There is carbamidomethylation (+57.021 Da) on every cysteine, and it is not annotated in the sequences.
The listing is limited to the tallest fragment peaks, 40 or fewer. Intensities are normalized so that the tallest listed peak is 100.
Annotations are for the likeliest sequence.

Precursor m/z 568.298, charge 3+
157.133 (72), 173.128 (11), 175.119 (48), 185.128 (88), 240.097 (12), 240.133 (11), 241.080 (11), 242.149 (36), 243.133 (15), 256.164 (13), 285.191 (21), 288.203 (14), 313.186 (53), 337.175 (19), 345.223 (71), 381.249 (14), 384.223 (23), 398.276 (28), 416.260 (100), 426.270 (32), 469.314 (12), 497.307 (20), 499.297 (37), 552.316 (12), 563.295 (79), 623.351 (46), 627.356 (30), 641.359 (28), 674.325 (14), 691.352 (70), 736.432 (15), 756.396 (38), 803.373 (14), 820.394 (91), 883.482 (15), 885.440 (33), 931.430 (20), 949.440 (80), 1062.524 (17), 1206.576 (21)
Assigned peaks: {"y1 +R": 175.119, "y2 +L": 288.203, "y3 +G": 345.223, "y4 +A": 416.260, "y5 +M(+15.99)": 563.295, "y6 +Q": 691.352, "y7 +E": 820.394, "y8 +E": 949.440, "y9 +L": 1062.524, "y11 +GS": 1206.576, "b2 +LA": 185.128, "b3 +A": 256.164, "b4 +G": 313.186, "b5 +L": 426.270, "b6 +A": 497.307, "b8 +GS": 641.359, "b10 +LE": 883.482, "y5-64": 499.297, "y6-64": 627.356, "y6-17": 674.325, "y7-64": 756.396, "y7-17": 803.373, "y8-64": 885.440, "y8-18": 931.430, "b8-18": 623.351, "b9-18": 736.432, "a2": 157.133, "a4": 285.191, "a5": 398.276, "a6": 469.314, "internal-AGL": 242.149, "internal-LE": 243.133}
Shortlist:
- LAAGLAGSLEEQM(+15.99)AGLR (99%)
PTMs: oxidation on M13
Calculated monoisotopic mass: 1701.8720 Da
Bonds covered: 14 of 16
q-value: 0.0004
Organism: Mus musculus
Stretches of unproven order: L1-A2, G7-S8

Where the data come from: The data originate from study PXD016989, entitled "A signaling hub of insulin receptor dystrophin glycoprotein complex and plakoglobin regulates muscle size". The sample is from Mus musculus. Experimental condition: extract: anion exchange (Resource Q) protein complex fraction, SDS-PAGE lane in-gel digest. Digestion of the proteins employed trypsin. Fragment spectra were generated by HCD and measured on Q Exactive.